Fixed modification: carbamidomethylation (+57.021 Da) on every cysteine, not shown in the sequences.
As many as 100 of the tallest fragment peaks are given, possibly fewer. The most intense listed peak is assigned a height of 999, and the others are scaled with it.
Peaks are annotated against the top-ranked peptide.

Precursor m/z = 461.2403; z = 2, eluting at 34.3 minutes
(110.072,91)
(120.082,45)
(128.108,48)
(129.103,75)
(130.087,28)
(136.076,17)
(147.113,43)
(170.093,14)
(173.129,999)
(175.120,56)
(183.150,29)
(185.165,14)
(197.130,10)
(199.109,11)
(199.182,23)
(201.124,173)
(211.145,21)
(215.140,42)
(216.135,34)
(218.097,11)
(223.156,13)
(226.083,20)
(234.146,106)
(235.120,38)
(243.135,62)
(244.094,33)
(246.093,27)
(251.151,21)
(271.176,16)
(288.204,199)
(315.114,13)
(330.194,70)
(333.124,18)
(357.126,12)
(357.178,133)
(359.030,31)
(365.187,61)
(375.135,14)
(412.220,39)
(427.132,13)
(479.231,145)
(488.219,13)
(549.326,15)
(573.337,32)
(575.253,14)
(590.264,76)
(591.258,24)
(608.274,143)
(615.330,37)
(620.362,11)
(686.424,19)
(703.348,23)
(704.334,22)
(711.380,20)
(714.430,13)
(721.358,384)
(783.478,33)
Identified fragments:
a2: 173.129
y6: 721.358
b2: 201.124
y4: 479.231
y5: 608.274
int LEN: 357.178
y2: 234.146
y5-H2O: 590.264
y1-H2O: 129.103
int LE: 243.135
y3: 365.187
y1: 147.113
int LE-CO: 215.140
y2-H2O: 216.135
int EN: 244.094
y1-NH3: 130.087
int NM: 246.093
y6-H2O: 703.348
y6-NH3: 704.334
int EN-H2O: 226.083
int NMS: 333.124
int ENM: 375.135
int LENM: 488.219
int NMS-H2O: 315.114
int ENM-H2O: 357.126
int NM-CO: 218.097
Proposed peptides:
1) SLLENMSK, 0.99
Chemical formula: C38H68N10O14S
Precursor neutral mass: 920.466 Da

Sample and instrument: Source organism: Homo sapiens. Ions fragmented via HCD.